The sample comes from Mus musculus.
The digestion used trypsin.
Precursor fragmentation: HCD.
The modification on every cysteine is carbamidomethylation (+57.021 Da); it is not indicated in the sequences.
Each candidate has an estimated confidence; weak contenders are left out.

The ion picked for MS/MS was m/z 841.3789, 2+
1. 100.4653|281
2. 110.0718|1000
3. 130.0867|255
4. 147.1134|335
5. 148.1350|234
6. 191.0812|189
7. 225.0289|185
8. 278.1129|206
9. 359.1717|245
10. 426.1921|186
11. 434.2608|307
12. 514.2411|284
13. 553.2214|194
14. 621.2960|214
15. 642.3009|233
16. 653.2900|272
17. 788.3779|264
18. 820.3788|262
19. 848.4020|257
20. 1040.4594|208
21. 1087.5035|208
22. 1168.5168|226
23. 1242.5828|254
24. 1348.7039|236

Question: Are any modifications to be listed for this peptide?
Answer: Yes. To be listed: carbamylation on the N-terminus and oxidation on M9.

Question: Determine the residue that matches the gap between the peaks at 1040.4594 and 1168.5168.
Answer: The peaks are 128.0574 apart, matching glutamine (Q) with residue mass 128.0586.

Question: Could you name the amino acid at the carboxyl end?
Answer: Lysine, i.e. K.

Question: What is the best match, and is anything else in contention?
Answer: [Carbamyl]-FSVHQQSEM[Oxidation]DTSVK [high, 85%]

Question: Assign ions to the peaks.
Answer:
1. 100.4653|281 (?)
2. 110.0718|1000 (imm. H)
3. 130.0867|255 (y1-NH3)
4. 147.1134|335 (y1)
5. 148.1350|234 (?)
6. 191.0812|189 (b1)
7. 225.0289|185 (?)
8. 278.1129|206 (b2)
9. 359.1717|245 (b3-H2O)
10. 426.1921|186 (?)
11. 434.2608|307 (y4)
12. 514.2411|284 (b4)
13. 553.2214|194 (?)
14. 621.2960|214 (y11-CH4SO++)
15. 642.3009|233 (b5)
16. 653.2900|272 (y11++)
17. 788.3779|264 (?)
18. 820.3788|262 (?)
19. 848.4020|257 (y8-CH4SO)
20. 1040.4594|208 (y9)
21. 1087.5035|208 (?)
22. 1168.5168|226 (y10)
23. 1242.5828|254 (?)
24. 1348.7039|236 (?)

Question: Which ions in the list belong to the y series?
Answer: y1, y4, y9, y10 and y11.